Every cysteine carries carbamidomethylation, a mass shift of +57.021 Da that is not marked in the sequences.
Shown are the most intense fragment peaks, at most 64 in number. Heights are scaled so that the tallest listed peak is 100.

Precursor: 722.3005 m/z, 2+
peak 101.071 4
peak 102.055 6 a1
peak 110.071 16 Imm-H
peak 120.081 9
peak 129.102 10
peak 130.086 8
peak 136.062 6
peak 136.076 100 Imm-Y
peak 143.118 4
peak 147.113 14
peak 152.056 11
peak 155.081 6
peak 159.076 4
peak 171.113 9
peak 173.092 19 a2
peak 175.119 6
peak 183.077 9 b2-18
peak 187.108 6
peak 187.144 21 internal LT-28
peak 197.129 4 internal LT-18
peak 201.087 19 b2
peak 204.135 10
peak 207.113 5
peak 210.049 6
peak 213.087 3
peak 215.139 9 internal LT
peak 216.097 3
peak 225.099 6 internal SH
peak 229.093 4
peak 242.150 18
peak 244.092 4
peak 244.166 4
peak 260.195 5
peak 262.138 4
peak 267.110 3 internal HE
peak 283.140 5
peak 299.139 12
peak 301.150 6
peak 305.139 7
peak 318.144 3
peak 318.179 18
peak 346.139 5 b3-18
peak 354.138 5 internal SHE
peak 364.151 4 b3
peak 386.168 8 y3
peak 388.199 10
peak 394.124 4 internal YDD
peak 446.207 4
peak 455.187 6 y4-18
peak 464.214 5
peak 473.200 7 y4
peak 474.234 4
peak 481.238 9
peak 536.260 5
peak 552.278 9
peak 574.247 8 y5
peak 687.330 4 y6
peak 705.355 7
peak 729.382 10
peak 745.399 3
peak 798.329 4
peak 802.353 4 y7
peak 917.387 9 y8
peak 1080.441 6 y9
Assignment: EAYYDDLTSHET (confidence 99%)
Mods: none; Formula: C62H86N14O26; Bonds covered: 8 of 11; Protein match: NADH dehydrogenase [ubiquinone] 1 alpha subcomplex subunit 10, mitochondrial (nuo-4, Q21233); Residues: 407-418; Taxon: Caenorhabditis elegans; Precursor neutral mass: 1442.586 Da; Termini: one end was not made by the enzyme; Residues the ladder does not order: E1-A2, H10-T12

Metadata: Species listed for the study: Caenorhabditis elegans and Homo sapiens. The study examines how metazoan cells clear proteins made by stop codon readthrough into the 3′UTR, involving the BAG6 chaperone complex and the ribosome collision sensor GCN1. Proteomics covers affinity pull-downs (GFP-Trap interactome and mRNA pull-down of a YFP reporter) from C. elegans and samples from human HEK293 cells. The proteins underwent trypsin digestion. How were the spectra acquired? On Q Exactive HF, using HCD.